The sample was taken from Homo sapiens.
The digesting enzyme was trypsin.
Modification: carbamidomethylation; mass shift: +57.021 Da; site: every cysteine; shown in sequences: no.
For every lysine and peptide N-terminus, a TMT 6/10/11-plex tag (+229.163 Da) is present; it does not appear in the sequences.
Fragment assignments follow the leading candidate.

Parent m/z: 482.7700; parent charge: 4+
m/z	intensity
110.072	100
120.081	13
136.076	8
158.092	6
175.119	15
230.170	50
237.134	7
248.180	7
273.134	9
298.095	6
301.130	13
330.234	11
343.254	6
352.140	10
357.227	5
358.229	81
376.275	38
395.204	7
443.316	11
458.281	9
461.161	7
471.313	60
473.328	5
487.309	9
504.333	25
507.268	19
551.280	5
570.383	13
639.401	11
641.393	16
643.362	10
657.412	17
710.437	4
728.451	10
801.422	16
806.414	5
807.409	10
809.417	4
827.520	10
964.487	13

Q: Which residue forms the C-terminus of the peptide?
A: That is lysine (K).

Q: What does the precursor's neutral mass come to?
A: Evaluating 4 × (m/z − 1.00728) gives 1927.051 Da.

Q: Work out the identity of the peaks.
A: 376.275 = y1 +K; 504.333 = y2 +Q; 641.393 = y3 +H; 801.422 = y4 +C; 964.487 = y5 +Y; 551.280 = y6^2+ +H; 358.229 = b1 +Q; 471.313 = b2 +I; 570.383 = b3 +V; 657.412 = b4 +S; 728.451 = b5 +A; 827.520 = b6 +V; 487.309 = y2-17; 639.401 = b4-18; 710.437 = b5-18; 330.234 = a1; 443.316 = a2; 237.134 = int VH; 273.134 = int HY-28; 298.095 = int CH; 301.130 = int HY; 395.204 = int SAVH; 461.161 = int HYC; 110.072 = Imm-H; 136.076 = Imm-Y; 230.170 = intact tag

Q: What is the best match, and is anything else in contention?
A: QIVSAVHYCHQK
How sure: very high, 99%

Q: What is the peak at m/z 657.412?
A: m/z 657.412: b4, the first 4 residues (QIVS), charge 1+.

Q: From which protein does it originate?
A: MAP/microtubule affinity-regulating kinase 4 (MARK4, Q96L34), residues 164 to 175.

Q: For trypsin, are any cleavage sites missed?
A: Missed cleavages: none.